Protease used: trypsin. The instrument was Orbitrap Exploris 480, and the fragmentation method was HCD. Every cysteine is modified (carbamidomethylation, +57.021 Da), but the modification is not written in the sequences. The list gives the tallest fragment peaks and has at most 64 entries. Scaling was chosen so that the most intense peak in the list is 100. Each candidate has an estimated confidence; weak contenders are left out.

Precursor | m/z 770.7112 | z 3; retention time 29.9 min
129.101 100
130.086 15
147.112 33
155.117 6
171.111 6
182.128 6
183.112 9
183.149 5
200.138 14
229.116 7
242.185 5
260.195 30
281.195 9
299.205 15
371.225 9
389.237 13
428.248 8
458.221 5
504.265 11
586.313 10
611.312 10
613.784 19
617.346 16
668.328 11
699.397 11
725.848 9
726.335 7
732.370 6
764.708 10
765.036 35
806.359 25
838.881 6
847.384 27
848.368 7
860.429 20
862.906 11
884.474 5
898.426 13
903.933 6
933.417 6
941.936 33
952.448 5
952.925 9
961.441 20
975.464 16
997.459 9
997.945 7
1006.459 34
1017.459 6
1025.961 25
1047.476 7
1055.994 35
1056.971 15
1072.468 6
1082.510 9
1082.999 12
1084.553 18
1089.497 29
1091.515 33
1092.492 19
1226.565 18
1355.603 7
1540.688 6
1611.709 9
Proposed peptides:
- KAVESAIANAEHNDGADIDELK, 99%
Molecular formula: C96H156N28O38; Calculated mass: 2309.1135 Da; Precursor mass error: -0.8 ppm; Share of listed intensity explained: 93%; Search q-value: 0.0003; Measured neutral mass: 2309.112 Da
Peak assignments: 129.101 y1-H2O, 130.086 y1-NH3, 147.112 y1, 171.111 int. AV, 182.128 b2-H2O, 183.112 b2-NH3, 200.138 b2, 229.116 int. VE, 242.185 y2-H2O, 260.195 y2, 281.195 b3-H2O, 299.205 b3, 371.225 y3-H2O, 389.237 y3, 428.248 b4, 504.265 y4, 586.313 b6, 611.312 b12 2+, 613.784 y11 2+, 617.346 y5, 668.328 b13 2+, 699.397 b7, 725.848 b14 2+, 732.370 y6, 764.708 precursor-H2O 3+, 765.036 precursor-NH3 3+, 806.359 y15 2+, 838.881 b17-NH3 2+, 847.384 b17 2+, 860.429 y8, 862.906 y16 2+, 884.474 b9, 898.426 y17 2+, 903.933 b18 2+, 933.417 y18-NH3 2+, 941.936 y18 2+, 952.448 b19-H2O 2+, 952.925 b19-NH3 2+, 961.441 b19 2+, 975.464 y9, 997.459 y19-H2O 2+, 997.945 y19-NH3 2+, 1006.459 y19 2+, 1017.459 b20-NH3 2+, 1025.961 b20 2+, 1047.476 y20-NH3 2+, 1055.994 y20 2+, 1072.468 y10-NH3, 1082.510 b21 2+, 1082.999 y21-NH3 2+, 1084.553 b11, 1089.497 y10, 1091.515 y21 2+, 1226.565 y11, 1355.603 y12, 1540.688 y14, 1611.709 y15